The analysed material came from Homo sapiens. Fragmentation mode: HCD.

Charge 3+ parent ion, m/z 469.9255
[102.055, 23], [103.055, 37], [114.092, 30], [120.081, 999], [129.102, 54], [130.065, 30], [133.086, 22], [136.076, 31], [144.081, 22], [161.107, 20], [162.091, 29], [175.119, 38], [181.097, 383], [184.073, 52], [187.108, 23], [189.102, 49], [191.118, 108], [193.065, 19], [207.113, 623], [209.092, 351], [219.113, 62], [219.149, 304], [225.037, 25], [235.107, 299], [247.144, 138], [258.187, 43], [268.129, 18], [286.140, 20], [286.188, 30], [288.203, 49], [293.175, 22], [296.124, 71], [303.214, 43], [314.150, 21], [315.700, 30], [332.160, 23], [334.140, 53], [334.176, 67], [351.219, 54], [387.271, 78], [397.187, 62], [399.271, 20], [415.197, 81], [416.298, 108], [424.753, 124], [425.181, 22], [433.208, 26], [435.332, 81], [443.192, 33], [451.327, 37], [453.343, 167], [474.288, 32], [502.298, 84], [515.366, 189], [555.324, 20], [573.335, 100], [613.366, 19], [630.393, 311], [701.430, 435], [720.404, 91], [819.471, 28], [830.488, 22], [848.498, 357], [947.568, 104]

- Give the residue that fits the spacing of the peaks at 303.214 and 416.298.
  With a residue mass of 113.084, leucine or isoleucine (L/I) matches the gap of 113.084.

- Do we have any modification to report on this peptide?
  Modifications to report: none.

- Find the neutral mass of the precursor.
  Using (m/z − 1.00728) × 3, the mass is 1406.755 Da.

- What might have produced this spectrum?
  EPSFVFADVIRK
Confidence: 0.99

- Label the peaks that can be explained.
  a(1)+ 102.055; Imm-F 120.081; y(1)-H2O+ 129.102; internal FA-CO 191.118; internal SF-CO 207.113; b(2)-H2O+ 209.092; internal FA 219.113; internal FV-CO 219.149; internal SF 235.107; internal FV 247.144; y(4)++ 258.187; a(3)+ 286.140; y(2)-NH3+ 286.188; b(3)-H2O+ 296.124; y(2)+ 303.214; internal PSF-H2O 314.150; y(5)++ 315.700; internal PSF 332.160; internal FAD 334.140; internal SFV 334.176; y(6)++ 351.219; y(3)-NH3+ 399.271; y(3)+ 416.298; y(7)++ 424.753; internal VFAD 433.208; b(4)-H2O+ 443.192; y(8)++ 474.288; y(4)+ 515.366; y(5)-NH3+ 613.366; y(5)+ 630.393; y(6)+ 701.430; y(7)-H2O+ 830.488; y(7)+ 848.498; y(8)+ 947.568

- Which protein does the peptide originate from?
  Semaphorin-4D (SEMA4D, Q92854), residues 208 to 219.

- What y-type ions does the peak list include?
  y2, y3, y4, y5, y6, y7 and y8.